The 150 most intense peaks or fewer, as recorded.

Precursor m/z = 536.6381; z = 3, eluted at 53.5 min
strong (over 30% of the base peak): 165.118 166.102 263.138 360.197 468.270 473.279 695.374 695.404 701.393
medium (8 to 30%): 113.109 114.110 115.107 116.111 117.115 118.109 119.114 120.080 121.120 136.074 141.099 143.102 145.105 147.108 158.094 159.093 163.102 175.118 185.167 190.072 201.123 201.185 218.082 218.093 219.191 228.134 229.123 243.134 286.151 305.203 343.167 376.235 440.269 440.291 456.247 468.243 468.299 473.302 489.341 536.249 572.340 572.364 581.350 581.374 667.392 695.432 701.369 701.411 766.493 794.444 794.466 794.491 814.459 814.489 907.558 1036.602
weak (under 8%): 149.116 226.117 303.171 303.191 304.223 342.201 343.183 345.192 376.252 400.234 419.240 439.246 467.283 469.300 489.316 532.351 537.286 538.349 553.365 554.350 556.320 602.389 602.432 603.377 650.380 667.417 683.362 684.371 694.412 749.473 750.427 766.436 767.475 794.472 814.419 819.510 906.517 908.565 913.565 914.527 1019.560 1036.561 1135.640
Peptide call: [+304.2054]-YLNVLEVLGGAR (confident, 99%)
Mods: an iTRAQ 8-plex tag on the N-terminus
Mass error: -26.4 ppm
Matched intensity: 39%
Ions assigned:
113.109,reporter ion
114.110,reporter ion
115.107,reporter ion
116.111,reporter ion
117.115,reporter ion
118.109,reporter ion
119.114,reporter ion
121.120,reporter ion
136.074,imm Y
158.094,y1-NH3
175.118,y1
228.134,int. LGG
286.151,y3-NH3
303.171,y3
342.201,y7-H2O(2+)
343.167,y4-NH3
360.197,y4
456.247,y5-NH3
468.270,b1
473.279,y5
553.365,a2
572.340,y6
581.350,b2
667.417,a3
684.371,y7-NH3
695.404,b3
701.393,y7
794.472,b4
814.489,y8
907.558,b5
908.565,b5 13C
1019.560,b6-NH3
1036.602,b6

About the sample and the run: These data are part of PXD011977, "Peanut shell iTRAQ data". Organism: Arachis hypogaea. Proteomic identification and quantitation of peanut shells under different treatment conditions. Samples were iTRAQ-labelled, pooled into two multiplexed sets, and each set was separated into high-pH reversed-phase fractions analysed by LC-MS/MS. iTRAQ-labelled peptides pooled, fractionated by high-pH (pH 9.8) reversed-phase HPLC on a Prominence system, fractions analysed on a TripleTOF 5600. Proteins were proteolysed with trypsin. Instrument = TripleTOF 5600.